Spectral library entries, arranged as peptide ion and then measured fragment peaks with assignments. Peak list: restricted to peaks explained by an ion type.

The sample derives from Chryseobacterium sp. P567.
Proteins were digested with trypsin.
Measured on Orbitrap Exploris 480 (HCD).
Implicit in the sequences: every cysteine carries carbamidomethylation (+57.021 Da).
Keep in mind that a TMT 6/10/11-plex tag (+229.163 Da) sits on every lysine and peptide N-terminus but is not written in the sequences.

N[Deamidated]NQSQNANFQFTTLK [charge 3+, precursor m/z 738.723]
120.081 77 imm. F
158.092 8 NA-CO internal
186.087 18 NA internal
216.098 7 QS internal
230.170 38 intact tag
234.123 13 NF-CO internal
243.108 6 NQ internal
262.118 7 NF internal
276.134 21 FQ internal
345.197 35 b(1)
376.276 100 y(1)
459.243 22 b(2)
489.359 63 y(2)
559.303 8 a(3)
587.298 46 b(3)
590.407 67 y(3)
646.335 6 a(4)
656.321 10 b(4)-H2O
674.330 31 b(4)
691.454 86 y(4)
774.394 9 a(5)
784.376 6 b(5)-H2O
802.388 41 b(5)
820.512 8 y(5)-H2O
838.522 69 y(5)
916.431 30 b(6)
949.557 11 y(6)-NH3
966.580 20 y(6)
987.467 30 b(7)
1084.482 12 b(8)-NH3
1085.484 14 b(8)-NH3 M+1
1101.510 34 b(8)
1113.651 7 y(7)
1248.577 12 b(9)
Chance of being right: 0.95